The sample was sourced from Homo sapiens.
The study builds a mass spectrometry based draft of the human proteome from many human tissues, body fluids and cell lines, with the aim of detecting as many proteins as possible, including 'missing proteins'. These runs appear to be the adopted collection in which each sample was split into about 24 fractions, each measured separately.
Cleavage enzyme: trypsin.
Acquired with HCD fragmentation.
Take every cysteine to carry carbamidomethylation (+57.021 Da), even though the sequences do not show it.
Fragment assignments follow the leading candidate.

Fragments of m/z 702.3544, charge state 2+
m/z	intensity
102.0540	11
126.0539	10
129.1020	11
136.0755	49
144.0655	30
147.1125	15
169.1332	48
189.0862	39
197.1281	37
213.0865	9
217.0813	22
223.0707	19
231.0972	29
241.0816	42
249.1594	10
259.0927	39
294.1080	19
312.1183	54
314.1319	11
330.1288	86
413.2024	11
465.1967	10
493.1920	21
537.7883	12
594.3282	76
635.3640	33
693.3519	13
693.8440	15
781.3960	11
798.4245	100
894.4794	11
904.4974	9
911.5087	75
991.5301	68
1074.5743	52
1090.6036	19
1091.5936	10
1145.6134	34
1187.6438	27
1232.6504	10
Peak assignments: 102.0540 -> Imm-E, 129.1020 -> y1-H2O, 136.0755 -> Imm-Y, 144.0655 -> a1, 147.1125 -> y1, 231.0972 -> a2, 241.0816 -> b2-H2O, 259.0927 -> b2, 312.1183 -> b3-H2O, 330.1288 -> b3, 465.1967 -> a4, 493.1920 -> b4, 537.7883 -> y8 2+, 635.3640 -> y5, 693.3519 -> parent-H2O 2+, 693.8440 -> parent-NH3 2+, 781.3960 -> y6-NH3, 798.4245 -> y6, 894.4794 -> y7-NH3, 911.5087 -> y7, 1074.5743 -> y8, 1145.6134 -> y9, 1232.6504 -> y10
Peptide: (+42.01)-ESAYLYARFNK (prob. 0.99)
Formula: C65H94N16O19
Share of listed intensity explained: 63%
Bond coverage: 7 of 10
Source protein: Mimecan (OGN, P20774)
Protein's organism: Homo sapiens
Order taken from the database: A7-N10